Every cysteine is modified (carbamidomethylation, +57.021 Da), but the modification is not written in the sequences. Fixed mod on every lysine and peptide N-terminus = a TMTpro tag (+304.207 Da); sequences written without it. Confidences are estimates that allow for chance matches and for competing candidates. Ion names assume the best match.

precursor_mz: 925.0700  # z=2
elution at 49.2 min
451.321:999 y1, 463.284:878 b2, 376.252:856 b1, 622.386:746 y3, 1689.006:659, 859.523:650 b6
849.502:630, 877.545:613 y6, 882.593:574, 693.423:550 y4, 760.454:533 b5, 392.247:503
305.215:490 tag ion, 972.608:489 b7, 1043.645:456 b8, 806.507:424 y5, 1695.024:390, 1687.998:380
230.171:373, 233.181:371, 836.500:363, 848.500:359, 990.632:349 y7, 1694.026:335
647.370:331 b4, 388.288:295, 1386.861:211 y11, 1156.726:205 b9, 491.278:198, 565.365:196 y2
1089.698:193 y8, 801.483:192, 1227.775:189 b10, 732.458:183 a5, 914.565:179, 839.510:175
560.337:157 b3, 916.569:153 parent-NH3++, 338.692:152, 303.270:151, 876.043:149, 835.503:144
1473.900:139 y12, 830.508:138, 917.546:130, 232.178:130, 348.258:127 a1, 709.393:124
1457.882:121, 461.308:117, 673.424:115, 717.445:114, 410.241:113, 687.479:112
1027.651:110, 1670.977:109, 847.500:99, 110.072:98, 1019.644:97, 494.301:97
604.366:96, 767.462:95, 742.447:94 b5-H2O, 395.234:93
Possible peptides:
1) ASPSIVIALAGNK - highly likely
Formula: C71[13C]14H147N17[15N]4O23
Error: -4.1 ppm
Explained intensity: 54%
Cleavages seen: 12 of 12
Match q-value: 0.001
Protein match: Ras-related protein Rab-5B (RAB5B, P61020)
Location: 122-134
Taxon: Homo sapiens

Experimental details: Material from Homo sapiens was analysed. The sample: material: cells; health: childhood B cell precursor acute lymphoblastic leukemia; extract: soluble protein after heat treatment; fraction: 57. Protease for the digest: trypsin. Instrument: Q Exactive HF (fragmentation by HCD).